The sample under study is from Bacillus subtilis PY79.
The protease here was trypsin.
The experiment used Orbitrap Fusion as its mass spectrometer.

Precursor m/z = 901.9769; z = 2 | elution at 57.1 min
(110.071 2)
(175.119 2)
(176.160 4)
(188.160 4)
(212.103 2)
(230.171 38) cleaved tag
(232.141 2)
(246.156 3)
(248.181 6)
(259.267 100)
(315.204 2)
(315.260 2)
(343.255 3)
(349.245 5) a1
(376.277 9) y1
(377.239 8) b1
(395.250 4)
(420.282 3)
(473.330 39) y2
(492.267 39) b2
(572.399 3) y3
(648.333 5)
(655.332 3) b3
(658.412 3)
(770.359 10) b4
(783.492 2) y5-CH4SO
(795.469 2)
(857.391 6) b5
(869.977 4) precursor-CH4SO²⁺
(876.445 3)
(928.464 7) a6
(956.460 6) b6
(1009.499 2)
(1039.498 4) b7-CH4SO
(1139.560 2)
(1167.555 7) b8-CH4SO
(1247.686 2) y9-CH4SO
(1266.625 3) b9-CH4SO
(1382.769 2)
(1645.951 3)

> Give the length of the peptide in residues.
Peptide length = 11 residues.

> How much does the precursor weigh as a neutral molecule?
1801.939 Da. Working: subtract the proton mass 1.00728 from the m/z, then multiply by 2.

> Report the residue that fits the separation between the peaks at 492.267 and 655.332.
The gap equals 163.065 and corresponds to tyrosine (Y), which has a residue mass of 163.063.

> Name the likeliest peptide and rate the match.
(tmt)-FN(deam)YDSVM(ox)QVPK(tmt)
Match confidence: almost certain
Not ruled out: nothing close

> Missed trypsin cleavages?
No, none.